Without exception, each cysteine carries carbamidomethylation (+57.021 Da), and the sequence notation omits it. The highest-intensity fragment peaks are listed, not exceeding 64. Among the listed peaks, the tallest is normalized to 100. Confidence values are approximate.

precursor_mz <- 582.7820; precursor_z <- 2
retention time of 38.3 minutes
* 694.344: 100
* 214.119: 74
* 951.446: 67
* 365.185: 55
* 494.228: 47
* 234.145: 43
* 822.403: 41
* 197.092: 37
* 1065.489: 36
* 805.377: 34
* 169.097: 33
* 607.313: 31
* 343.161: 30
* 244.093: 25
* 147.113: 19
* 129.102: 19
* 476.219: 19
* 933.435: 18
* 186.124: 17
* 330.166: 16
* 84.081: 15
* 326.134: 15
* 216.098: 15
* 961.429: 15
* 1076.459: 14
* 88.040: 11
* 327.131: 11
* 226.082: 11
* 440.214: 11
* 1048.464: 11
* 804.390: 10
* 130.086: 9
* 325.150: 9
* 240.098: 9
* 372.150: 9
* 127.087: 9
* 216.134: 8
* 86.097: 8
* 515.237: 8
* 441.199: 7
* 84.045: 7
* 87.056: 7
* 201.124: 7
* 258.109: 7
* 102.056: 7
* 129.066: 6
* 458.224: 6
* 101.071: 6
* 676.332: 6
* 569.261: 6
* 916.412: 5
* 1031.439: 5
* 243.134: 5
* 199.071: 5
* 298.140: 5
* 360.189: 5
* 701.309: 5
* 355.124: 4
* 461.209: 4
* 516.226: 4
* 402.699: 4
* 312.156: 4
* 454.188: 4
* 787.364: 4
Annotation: {"147.113": "y1 +K", "234.145": "y2 +S", "365.185": "y3 +M", "494.228": "y4 +E", "607.313": "y5 +L", "694.344": "y6 +S", "822.403": "y7 +Q", "951.446": "y8 +E", "1065.489": "y9 +N", "214.119": "b2 +VN", "343.161": "b3 +E", "129.102": "y1-18", "130.086": "y1-17", "216.134": "y2-18", "476.219": "y4-18", "676.332": "y6-18", "804.390": "y7-18", "805.377": "y7-17", "402.699": "y7-18^2", "933.435": "y8-18", "1048.464": "y9-17", "197.092": "b2-17", "325.150": "b3-18", "326.134": "b3-17", "186.124": "a2", "201.124": "int(SL)", "216.098": "int(QS)", "226.082": "int(NE-18)", "240.098": "int(EQ-18)", "243.134": "int(LE)", "244.093": "int(NE)", "258.109": "int(EQ)", "312.156": "int(SLE-18)", "330.166": "int(SLE)", "372.150": "int(NEQ)", "458.224": "int(EQSL)", "461.209": "int(SLEM)", "84.045": "E-18 immonium", "84.081": "K-17 immonium", "86.097": "L/I immonium", "87.056": "N immonium", "101.071": "Q immonium", "102.056": "E immonium"}
Putative peptide: VNEQSLEMSK
Estimated probability: 99%
Calculated monoisotopic mass: 1163.5492 Da
Backbone bonds with an ion: 9 of 9
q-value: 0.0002
Protein's organism: Segatella baroniae
Neutral mass: 1163.549 Da
Order not shown by the fragments: none

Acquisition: organism=Segatella baroniae B14. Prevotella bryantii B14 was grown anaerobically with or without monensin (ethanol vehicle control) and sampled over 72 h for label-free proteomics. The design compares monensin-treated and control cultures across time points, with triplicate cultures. Recorded for this sample: strain: B14; material: cells; medium: M2-B. Enzymatic digestion was performed using trypsin. These are HCD spectra acquired on Q Exactive HF.